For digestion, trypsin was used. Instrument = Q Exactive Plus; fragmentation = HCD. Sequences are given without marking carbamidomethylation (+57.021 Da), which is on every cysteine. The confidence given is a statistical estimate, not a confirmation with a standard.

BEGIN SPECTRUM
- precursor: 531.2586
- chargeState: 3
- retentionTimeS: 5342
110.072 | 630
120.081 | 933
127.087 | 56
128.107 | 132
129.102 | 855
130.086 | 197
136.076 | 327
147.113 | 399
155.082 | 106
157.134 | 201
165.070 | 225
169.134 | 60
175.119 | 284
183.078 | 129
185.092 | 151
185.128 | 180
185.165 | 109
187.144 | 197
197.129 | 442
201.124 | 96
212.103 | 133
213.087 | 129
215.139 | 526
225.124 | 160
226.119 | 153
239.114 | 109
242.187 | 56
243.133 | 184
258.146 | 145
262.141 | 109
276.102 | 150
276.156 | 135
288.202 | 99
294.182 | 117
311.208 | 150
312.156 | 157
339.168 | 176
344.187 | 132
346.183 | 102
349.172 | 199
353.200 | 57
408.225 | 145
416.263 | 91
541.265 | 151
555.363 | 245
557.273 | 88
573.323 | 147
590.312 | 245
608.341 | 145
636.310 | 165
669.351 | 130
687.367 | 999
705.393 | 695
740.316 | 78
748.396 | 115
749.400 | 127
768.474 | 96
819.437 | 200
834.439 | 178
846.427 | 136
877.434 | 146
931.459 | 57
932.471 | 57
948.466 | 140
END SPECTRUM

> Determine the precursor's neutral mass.
It is 1590.754 Da, since (m/z − 1.00728) × 3 gives that value.

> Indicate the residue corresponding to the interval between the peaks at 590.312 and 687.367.
The difference is 97.055, which corresponds to proline (P), residue mass 97.053.

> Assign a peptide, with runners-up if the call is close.
M[+15.9949]QIMTHFPGAISDK
Certainty: good, 95%

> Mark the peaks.
| m/z | ion |
|---|---|
| 687.367 | y7 |
| 120.081 | imm(F) |
| 129.102 | y1-H2O |
| 110.072 | imm(H) |
| 147.113 | y1 |
| 590.312 | y6 |
| 349.172 | y3 |
| 130.086 | y1-NH3 |
| 834.439 | y8 |
| 226.119 | int PGA |
| 541.265 | int PGAISD |
| 276.102 | b2 |
| 258.146 | y5-H2O²⁺ |
| 212.103 | b2-CH4SO |
| 344.187 | y7²⁺ |
| 669.351 | y7-H2O |
| 262.141 | y2 |
| 557.273 | b5-CH4SO |
| 740.316 | b6-H2O |

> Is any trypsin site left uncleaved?
Missed cleavages: none.